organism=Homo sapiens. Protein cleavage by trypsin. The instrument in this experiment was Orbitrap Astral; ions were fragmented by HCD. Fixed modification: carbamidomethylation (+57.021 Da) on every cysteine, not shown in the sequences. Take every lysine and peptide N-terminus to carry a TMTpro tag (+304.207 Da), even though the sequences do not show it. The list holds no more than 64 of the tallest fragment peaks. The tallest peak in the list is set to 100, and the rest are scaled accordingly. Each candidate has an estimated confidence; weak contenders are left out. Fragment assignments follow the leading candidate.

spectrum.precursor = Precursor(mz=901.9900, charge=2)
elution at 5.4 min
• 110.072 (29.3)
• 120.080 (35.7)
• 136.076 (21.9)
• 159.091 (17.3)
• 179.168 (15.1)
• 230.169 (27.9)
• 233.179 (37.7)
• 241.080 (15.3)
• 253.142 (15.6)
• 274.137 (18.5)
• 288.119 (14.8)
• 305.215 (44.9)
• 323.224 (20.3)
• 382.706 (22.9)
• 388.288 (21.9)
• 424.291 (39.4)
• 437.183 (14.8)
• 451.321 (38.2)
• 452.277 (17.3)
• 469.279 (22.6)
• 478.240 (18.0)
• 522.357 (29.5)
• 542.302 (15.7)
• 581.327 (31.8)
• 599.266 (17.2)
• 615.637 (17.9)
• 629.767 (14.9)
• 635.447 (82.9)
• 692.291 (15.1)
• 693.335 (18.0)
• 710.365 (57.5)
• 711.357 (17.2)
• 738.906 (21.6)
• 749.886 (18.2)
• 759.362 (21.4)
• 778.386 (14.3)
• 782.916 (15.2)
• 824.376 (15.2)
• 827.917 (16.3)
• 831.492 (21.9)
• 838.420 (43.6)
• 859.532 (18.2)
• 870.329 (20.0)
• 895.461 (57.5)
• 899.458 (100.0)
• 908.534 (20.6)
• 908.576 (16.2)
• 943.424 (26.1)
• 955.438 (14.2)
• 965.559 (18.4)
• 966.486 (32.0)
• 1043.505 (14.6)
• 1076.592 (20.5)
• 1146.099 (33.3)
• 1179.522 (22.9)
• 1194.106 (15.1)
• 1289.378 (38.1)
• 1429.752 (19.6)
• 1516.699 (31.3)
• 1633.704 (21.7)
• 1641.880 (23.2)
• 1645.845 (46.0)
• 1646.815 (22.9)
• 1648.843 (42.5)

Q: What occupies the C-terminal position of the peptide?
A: Lysine, i.e. K.

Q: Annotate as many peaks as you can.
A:
ion	m/z
y1 +K	451.321
y2 +A	522.357
y3 +L	635.447
y6 +ASD	908.534
y7 +G	965.559
b1 +F	452.277
b2 +E	581.327
b3 +E	710.365
b4 +Q	838.420
b5 +G	895.461
b6 +A	966.486
y8-NH3	1076.592
a1	424.291
imm. F	120.080
whole tag	305.215

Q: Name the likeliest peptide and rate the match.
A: FEEQGASDLAK
Reliability: 99%

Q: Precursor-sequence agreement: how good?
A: The deviation from the calculated m/z of 901.9926 is -2.9 ppm.

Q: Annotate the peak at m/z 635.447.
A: Peak at m/z 635.447, assigned y3: the last 3 residues (LAK), charge 1+.

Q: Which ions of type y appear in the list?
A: y1, y2, y3, y6 and y7.